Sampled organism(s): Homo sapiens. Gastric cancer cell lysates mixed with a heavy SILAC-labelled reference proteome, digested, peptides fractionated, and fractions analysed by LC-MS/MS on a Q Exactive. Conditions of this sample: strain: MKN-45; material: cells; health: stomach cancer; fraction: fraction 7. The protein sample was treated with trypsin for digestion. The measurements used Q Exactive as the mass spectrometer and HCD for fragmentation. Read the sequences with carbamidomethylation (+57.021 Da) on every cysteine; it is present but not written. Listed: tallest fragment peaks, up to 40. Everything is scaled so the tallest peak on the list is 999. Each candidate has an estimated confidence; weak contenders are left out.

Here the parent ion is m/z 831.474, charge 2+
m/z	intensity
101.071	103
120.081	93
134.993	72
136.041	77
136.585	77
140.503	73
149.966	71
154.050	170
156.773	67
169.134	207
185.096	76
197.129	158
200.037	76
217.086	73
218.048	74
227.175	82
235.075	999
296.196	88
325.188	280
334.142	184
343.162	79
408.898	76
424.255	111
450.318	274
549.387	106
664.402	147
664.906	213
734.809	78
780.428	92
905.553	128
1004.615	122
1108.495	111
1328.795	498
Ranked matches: {"SM[+15.9949]VPVQVQLDVPVVK[+8.0142]": "high"}
PTMs: oxidation on M2 and a heavy SILAC label on K15
Share of listed intensity explained: 70%
Backbone bonds with an ion: 7 of 14
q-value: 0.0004
Protein's organism: Homo sapiens
Observed mass: 1660.933 Da
Matched peaks: 450.318 = y4 | 549.387 = y5 | 664.402 = y6 | 905.553 = y8 | 1004.615 = y9 | 1328.795 = y12 | 664.906 = y12^2 | 235.075 = b2 | 334.142 = b3 | 169.134 = int VP-28 | 197.129 = int VP | 296.196 = int VPV | 325.188 = int PVQ | 424.255 = int VPVQ | 101.071 = imm. Q